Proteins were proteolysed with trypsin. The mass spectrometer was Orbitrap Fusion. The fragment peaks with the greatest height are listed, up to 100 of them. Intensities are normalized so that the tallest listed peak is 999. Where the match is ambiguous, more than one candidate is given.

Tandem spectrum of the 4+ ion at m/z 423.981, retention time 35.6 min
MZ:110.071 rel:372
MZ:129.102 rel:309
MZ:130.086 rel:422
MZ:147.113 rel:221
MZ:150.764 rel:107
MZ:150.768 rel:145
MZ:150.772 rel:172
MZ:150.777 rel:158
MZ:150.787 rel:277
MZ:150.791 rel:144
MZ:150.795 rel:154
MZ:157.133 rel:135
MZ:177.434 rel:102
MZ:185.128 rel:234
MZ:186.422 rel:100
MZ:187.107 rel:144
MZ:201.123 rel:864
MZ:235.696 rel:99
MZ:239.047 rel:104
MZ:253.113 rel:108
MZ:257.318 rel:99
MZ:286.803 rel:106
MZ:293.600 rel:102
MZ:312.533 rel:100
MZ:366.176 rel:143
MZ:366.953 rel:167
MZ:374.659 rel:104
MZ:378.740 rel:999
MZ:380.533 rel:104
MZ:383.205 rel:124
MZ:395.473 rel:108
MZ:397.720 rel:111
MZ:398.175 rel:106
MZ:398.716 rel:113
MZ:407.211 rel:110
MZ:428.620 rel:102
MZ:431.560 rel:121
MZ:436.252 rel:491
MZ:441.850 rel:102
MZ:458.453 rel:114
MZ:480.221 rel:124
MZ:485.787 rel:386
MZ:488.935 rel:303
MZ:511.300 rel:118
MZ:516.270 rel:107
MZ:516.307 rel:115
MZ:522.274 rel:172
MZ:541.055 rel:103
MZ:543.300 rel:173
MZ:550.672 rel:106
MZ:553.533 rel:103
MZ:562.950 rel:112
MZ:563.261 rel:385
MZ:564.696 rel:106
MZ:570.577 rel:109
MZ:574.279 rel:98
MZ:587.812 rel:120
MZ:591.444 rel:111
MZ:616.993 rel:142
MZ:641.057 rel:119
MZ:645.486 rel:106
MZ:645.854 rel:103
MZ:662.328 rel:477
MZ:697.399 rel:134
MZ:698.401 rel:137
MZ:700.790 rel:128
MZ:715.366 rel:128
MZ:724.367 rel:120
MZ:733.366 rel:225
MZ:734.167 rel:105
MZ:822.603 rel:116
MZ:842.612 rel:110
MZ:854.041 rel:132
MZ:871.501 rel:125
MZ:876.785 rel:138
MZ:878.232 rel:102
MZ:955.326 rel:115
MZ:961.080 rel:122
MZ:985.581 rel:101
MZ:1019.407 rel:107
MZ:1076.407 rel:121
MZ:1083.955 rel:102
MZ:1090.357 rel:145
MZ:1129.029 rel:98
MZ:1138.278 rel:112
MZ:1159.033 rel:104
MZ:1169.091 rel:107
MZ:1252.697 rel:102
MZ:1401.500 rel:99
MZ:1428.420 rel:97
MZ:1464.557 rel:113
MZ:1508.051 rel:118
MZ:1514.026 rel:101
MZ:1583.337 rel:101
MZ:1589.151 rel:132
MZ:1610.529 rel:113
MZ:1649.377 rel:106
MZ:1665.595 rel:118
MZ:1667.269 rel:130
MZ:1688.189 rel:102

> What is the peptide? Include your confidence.
DLHNKDVDGRPISVK
Confidence: firm

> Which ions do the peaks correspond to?
147.113 y1, 378.740 y7^2, 871.501 y8, 436.252 y8^2, 485.787 y9^2, 543.300 y10^2, 488.935 y13^3, 366.953 y13^4, 366.176 b3, 480.221 b4, 724.367 b13^2, 516.270 b14^3, 129.102 y1-18, 130.086 y1-17, 715.366 b13-18^2, 201.123 a2, 110.071 immonium H